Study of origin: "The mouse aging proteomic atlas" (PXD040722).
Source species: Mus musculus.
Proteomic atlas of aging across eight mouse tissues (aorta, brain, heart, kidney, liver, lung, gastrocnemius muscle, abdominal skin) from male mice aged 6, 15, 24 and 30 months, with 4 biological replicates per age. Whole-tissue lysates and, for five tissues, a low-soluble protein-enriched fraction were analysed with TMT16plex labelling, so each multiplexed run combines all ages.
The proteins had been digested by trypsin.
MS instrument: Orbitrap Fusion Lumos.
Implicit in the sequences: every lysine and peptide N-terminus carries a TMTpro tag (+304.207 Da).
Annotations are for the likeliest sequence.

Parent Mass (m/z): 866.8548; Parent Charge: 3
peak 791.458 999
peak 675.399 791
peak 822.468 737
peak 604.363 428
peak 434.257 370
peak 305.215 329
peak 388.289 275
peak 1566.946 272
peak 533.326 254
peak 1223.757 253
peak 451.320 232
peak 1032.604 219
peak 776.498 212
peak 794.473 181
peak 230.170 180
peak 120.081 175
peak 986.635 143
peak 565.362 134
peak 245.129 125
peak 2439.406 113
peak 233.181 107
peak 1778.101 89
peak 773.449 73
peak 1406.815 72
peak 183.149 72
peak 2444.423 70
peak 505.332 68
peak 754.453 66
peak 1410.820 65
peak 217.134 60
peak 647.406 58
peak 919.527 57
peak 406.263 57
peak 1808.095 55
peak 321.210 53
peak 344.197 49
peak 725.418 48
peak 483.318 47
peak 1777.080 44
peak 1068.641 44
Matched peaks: y4 = 791.46, b4 = 675.40, b5 = 822.47, b3 = 604.36, b1 = 434.26, whole tag = 305.22, y8 = 1566.95, b2 = 533.33, y5 = 1223.76, y1 = 451.32, b7 = 1032.60, int. PFVK = 776.50, a5 = 794.47, Imm-F = 120.08, int. PLPFVK = 986.64, y2 = 565.36, int. FP = 245.13, y4-H2O = 773.45, a2 = 505.33, int. FP-CO = 217.13, a4 = 647.41, b6 = 919.53, a1 = 406.26, b11 = 1808.10, int. PFV = 344.20, y10 = 1777.08
First choice: EVAAFPLPFVKPENK
Match confidence: 0.99
Mods: only the fixed ones; Calculated mass: 2597.5403 Da; Share of listed intensity explained: 83%; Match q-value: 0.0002